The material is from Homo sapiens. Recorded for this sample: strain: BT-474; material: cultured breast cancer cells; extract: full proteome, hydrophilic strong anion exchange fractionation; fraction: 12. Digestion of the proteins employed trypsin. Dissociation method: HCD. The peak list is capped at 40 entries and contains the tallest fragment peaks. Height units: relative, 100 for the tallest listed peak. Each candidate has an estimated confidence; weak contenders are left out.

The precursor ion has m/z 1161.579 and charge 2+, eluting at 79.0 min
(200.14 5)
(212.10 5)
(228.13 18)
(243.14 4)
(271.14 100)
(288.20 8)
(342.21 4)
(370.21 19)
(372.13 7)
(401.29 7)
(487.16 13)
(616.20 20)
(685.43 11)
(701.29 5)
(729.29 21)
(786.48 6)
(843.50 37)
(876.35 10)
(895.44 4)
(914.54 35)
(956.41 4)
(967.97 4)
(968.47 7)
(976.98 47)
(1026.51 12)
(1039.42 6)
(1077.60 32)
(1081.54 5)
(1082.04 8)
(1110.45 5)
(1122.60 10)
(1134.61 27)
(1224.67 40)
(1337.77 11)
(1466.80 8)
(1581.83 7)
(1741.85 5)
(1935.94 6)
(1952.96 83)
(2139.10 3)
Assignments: 288.20 -> y2, 401.29 -> y3, 685.43 -> y6, 786.48 -> y7, 843.50 -> y8, 914.54 -> y9, 1077.60 -> y10, 1224.67 -> y11, 1337.77 -> y12, 1466.80 -> y13, 1581.83 -> y14, 1741.85 -> y15, 1952.96 -> y17, 976.98 -> y17²⁺, 1026.51 -> y18²⁺, 271.14 -> b2, 370.21 -> b3, 967.97 -> y17-H2O²⁺, 968.47 -> y17-NH3²⁺, 1081.54 -> y19-H2O²⁺, 1082.04 -> y19-NH3²⁺, 243.14 -> a2, 342.21 -> a3, 200.14 -> QV-CO internal, 212.10 -> PN internal, 228.13 -> QV internal, 372.13 -> PNC[Carbamidomethyl] internal, 487.16 -> PNC[Carbamidomethyl]D internal, 616.20 -> PNC[Carbamidomethyl]DE internal, 729.29 -> PNC[Carbamidomethyl]DEI internal
Peptide: [Carbamyl]-VQVPNC[Carbamidomethyl]DEIFYAGTGNLLLR (0.99)
Matched intensity: 88% | Taxon: Homo sapiens | Precursor neutral mass: 2321.143 Da | Residues whose order the peaks leave open: V1-Q2, P4-N5, G15-L17, L19-R20